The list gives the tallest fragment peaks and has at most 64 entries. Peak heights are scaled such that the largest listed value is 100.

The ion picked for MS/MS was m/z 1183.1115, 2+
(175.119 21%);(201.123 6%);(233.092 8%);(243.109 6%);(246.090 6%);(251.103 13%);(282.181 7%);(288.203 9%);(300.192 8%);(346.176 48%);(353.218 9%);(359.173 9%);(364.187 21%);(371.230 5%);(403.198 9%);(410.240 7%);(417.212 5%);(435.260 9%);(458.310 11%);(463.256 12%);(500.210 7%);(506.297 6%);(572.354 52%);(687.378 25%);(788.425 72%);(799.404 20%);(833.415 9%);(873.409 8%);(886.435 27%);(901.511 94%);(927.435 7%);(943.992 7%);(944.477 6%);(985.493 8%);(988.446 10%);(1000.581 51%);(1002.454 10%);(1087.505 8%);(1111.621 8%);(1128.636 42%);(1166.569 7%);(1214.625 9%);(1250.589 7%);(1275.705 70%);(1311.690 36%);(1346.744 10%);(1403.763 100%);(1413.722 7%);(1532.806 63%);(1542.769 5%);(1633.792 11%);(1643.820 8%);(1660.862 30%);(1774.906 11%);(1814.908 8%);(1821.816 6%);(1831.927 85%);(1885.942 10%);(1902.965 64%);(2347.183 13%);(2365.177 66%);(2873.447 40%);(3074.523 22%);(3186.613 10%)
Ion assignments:
y13: 1403.763
y8: 901.511
y17: 1831.927
y7: 788.425
y11: 1275.705
y18: 1902.965
y14: 1532.806
y5: 572.354
y9: 1000.581
b3-H2O: 346.176
y10: 1128.636
y15: 1660.862
y6: 687.378
b3: 364.187
y1: 175.119
b2: 251.103
b4: 463.256
y16: 1774.906
y4: 458.310
y18-NH3: 1885.942
y12: 1346.744
b10-NH3: 1002.454
b8: 833.415
a4: 435.260
y2: 288.203
int. SIV: 300.192
y17-NH3: 1814.908
b2-H2O: 233.092
int. SIV-H2O: 282.181
int. SI: 201.123
int. NQ: 243.109
int. SIVA: 371.230
Matches:
1) YSIVAGNQEGAFQVLTDNGLIR: 0.99
Modified residues: none; Formula: C104H165N29O34; Bonds covered: 19 of 21; Stretches of unproven order: Y1-S2, G19-L20

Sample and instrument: This sample is of Nematostella vectensis origin. Protease used: trypsin. Instrument used: Q Exactive. Multiply charged fragments may be listed at their singly charged m/z, since the data were charge-deconvoluted.